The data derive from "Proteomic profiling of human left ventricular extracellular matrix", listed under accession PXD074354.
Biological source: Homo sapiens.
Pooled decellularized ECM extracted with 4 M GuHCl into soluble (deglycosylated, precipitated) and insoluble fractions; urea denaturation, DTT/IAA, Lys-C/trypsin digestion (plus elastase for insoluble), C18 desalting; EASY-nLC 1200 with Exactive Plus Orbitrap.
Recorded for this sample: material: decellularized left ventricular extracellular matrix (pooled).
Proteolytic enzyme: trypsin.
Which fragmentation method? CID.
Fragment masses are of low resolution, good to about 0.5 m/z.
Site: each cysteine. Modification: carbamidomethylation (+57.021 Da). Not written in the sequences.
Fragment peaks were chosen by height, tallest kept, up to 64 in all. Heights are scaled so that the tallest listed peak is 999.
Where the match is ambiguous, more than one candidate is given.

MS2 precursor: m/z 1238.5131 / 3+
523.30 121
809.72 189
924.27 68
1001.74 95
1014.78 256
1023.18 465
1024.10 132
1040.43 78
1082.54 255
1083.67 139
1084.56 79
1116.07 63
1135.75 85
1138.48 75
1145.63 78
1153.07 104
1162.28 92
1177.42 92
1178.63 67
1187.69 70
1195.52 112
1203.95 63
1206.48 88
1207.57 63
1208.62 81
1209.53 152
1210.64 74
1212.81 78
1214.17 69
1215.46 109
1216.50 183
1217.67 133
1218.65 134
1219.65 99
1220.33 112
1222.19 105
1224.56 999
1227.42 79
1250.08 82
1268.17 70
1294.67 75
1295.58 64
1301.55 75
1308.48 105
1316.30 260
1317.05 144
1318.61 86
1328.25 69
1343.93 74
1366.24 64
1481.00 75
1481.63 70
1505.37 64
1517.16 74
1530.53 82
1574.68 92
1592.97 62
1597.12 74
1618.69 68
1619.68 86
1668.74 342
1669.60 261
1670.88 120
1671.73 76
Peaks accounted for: 523.30 [y5]; 1145.63 [y10]; 1618.69 [y14]; 1023.18 [y18++]; 1116.07 [y20++]; 1224.56 [y22++]; 1268.17 [y23++]; 1530.53 [y29++]; 1082.54 [b12]; 1668.74 [b18]; 1177.42 [b24++]; 1083.67 [b12 13C]; 1619.68 [y14 13C]; 1669.60 [b18 13C]
Ranked matches:
#1 GGQGHGCVSGGQPSGCGQPESNPCSQ(deam)SYSQ(deam)RGYGAR (0.30)
#2 GGQGHGCVSGGQPSGCGQPESN(deam)PCSQSYSQ(deam)RGYGAR (0.15)
#3 GGQGHGCVSGGQPSGCGQ(deam)PESNPCSQSYSQ(deam)RGYGAR (0.10)
#4 GGQGHGCVSGGQPSGCGQPESN(deam)PCSQ(deam)SYSQRGYGAR (0.05)
Precursor neutral mass: 3712.517 Da